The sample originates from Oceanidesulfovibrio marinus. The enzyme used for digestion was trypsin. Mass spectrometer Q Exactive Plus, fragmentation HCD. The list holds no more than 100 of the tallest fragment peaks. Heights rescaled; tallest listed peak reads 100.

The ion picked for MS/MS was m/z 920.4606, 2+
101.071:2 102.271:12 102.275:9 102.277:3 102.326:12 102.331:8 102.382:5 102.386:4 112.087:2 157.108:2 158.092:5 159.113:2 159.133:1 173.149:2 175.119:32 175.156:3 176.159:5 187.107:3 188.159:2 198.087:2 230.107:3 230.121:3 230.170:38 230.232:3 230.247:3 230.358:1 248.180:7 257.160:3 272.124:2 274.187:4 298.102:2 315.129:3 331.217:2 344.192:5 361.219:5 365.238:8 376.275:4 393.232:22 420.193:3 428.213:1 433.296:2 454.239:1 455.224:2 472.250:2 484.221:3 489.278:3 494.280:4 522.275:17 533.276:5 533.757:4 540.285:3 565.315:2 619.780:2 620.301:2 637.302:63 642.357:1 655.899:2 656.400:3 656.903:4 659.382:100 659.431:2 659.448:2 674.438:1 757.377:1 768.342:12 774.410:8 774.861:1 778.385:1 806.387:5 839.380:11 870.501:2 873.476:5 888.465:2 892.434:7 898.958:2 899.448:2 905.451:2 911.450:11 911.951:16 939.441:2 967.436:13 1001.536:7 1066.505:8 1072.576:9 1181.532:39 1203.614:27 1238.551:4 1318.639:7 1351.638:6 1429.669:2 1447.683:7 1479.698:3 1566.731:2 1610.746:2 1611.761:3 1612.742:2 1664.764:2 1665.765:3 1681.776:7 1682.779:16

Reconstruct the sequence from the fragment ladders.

The 2+ precursor ion, m/z 920.4606, has neutral mass 1838.907 Da.

Starting from water plus a proton (19.018), the y series reads from the C-terminus:
y1 175.119: +156.101 = R
y2 274.187: +99.068 = V
y3 361.219: +87.032 = S
y4 489.278: +128.059 = Q
y6 659.382: +170.104 = a mass that would fit A + V, or G + L/I
y7 774.410: +115.028 = D
y8 873.476: +99.066 = V
y9 1001.536: +128.060 = Q
y10 1072.576: +71.040 = A
y11 1203.614: +131.038 = M
y12 1318.639: +115.025 = D
y13 1447.683: +129.044 = E
From the last y ion to the intact peptide (MH+): 392.23 = Y with the terminal +229.16

b series, N-terminal residue first, counted from a proton (1.007):
b1 393.232: +392.225 = Y with the terminal +229.16
b2 522.275: +129.043 = E
b3 637.302: +115.027 = D
b4 768.342: +131.040 = M
b5 839.380: +71.038 = A
b6 967.436: +128.056 = Q
b7 1066.505: +99.069 = V
b8 1181.532: +115.027 = D
b9 1238.551: +57.019 = G
b10 1351.638: +113.087 = L/I
b11 1479.698: +128.060 = Q
b12 1566.731: +87.033 = S
Whole peptide (MH+, less water) minus the last b ion: 255.17 = a mass that would fit R + V

The matched sequence, [TMT6plex]-YEDMAQVDGLQSVR, has a theoretical mass of 1838.904 Da. The mass differences alone cannot distinguish L from I.

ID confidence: confident, 99%
Annotated peaks: immonium Q 101.071, immonium R-NH3 112.087, y1-H2O 157.108, y1-NH3 158.092, internal-SV-CO 159.113, y1 175.119, internal-SV 187.107, tag ion 230.170, y2-NH3 257.160, internal-VDG 272.124, y2 274.187, y3-NH3 344.192, y3 361.219, a1 365.238, b1 393.232, y4-NH3 472.250, y4 489.278, a2 494.280, b2 522.275, b3 637.302, y6-NH3 642.357, y6 659.382, y7-NH3 757.377, b4 768.342, y7 774.410, b5 839.380, y8 873.476, p-H2O²⁺ 911.450, p-NH3²⁺ 911.951, a6 939.441, b6 967.436, y9 1001.536, b7 1066.505, y10 1072.576, b8 1181.532, y11 1203.614, b9 1238.551, y12 1318.639, b10 1351.638, y13-H2O 1429.669, y13 1447.683, b11 1479.698, b12 1566.731